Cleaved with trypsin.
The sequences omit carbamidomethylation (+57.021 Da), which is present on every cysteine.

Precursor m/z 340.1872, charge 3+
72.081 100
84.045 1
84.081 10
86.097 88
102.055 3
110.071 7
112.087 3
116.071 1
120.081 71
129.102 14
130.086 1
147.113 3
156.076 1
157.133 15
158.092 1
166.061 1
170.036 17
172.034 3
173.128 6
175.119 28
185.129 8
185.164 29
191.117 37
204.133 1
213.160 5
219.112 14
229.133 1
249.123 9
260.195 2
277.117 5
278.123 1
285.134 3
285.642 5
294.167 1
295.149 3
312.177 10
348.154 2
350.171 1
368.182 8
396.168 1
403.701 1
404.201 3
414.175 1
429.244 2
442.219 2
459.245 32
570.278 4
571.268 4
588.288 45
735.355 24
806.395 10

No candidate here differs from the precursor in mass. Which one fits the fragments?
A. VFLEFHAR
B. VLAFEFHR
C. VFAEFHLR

Select B (VLAFEFHR). Matched ions (b and y): 1 for A, 9 for B and 1 for C.

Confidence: high, 99%
Fragment ions:
* 72.08 = V immonium
* 86.10 = L/I immonium
* 120.08 = F immonium
* 588.29 = y4
* 191.12 = int. AF-28
* 459.25 = y3
* 185.16 = a2
* 175.12 = y1
* 735.36 = y5
* 157.13 = int. LA-28
* 219.11 = int. AF
* 806.40 = y6
* 312.18 = y2
* 249.12 = int. FE-28
* 185.13 = int. LA
* 368.18 = y5^2
* 110.07 = H immonium
* 277.12 = int. FE
* 213.16 = b2
* 285.64 = y4-18^2
* 570.28 = y4-18
* 102.06 = E immonium
* 295.15 = y2-17
* 285.13 = int. FH
* 112.09 = R-17 immonium
* 442.22 = y3-17
* 348.15 = int. AFE
* 84.05 = E-18 immonium
* 158.09 = y1-17
* 396.17 = int. EFH-18
* 294.17 = y2-18
* 414.18 = int. EFH
* 403.70 = y6^2